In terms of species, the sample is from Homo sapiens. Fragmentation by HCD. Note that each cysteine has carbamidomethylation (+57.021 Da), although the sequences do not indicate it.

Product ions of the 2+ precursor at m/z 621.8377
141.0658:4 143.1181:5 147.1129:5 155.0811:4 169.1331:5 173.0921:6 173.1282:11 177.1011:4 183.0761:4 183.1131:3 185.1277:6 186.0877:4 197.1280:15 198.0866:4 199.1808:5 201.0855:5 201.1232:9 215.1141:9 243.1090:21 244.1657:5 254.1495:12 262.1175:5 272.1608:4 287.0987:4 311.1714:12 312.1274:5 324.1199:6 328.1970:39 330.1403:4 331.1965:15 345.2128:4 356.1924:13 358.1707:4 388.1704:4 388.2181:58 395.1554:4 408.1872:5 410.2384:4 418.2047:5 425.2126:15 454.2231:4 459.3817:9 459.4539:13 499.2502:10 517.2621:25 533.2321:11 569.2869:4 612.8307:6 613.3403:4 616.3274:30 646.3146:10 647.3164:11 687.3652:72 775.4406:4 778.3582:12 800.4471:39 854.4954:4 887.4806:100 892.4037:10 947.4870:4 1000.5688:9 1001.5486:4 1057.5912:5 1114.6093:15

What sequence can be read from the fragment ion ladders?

The precursor m/z of 621.8377 at charge 2+ translates to a neutral mass of 1241.661 Da.

Stepping through the y ions from the C-terminus, beginning from water plus a proton (19.018):
y1 147.1129: +128.0951 = K
y3 331.1965: +184.0836 = perhaps P + S (order unknown)
y4 388.2181: +57.0216 = G
y5 517.2621: +129.0440 = E
y6 616.3274: +99.0653 = V
y7 687.3652: +71.0378 = A
y8 800.4471: +113.0819 = L/I
y9 887.4806: +87.0335 = S
y10 1000.5688: +113.0882 = L/I
y11 1057.5912: +57.0224 = G
y12 1114.6093: +57.0181 = G
MH+ minus the last y ion: 128.06 = perhaps Q, or A + G (order unknown)

b series read N-terminus first; origin at a proton (1.007):
b 186.0877: +185.0804 = perhaps A + N, or G + Q (order unknown)
b 243.1090: +57.0213 = G
b 356.1924: +113.0834 = L/I

Putting the steps together: <128.06>GGLSLAVEG<184.0836>K. This is not a full sequence. Read L as L or I.

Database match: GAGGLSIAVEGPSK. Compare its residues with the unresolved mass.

128.06 Da is GA, whose residues add up to 128.059.
184.0836 Da is PS, whose residues add up to 184.085.
The whole peptide comes to 1241.662 Da, against 1241.661 measured.

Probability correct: 99%
Ions assigned: 887.4806 -> y9; 687.3652 -> y7; 388.2181 -> y4; 800.4471 -> y8; 328.1970 -> a5; 616.3274 -> y6; 517.2621 -> y5; 243.1090 -> b4; 331.1965 -> y3; 425.2126 -> b6-H2O; 1114.6093 -> y12; 356.1924 -> b5; 254.1495 -> int. SIA-H2O; 173.1282 -> int. LS-CO; 499.2502 -> y5-H2O; 201.1232 -> int. LS; 1000.5688 -> y10; 215.1141 -> a4; 185.1277 -> int. IA; 612.8307 -> precursor-H2O 2+; 147.1129 -> y1; 1057.5912 -> y11; 155.0811 -> int. GP; 272.1608 -> int. SIA; 186.0877 -> b3; 183.1131 -> int. LS-H2O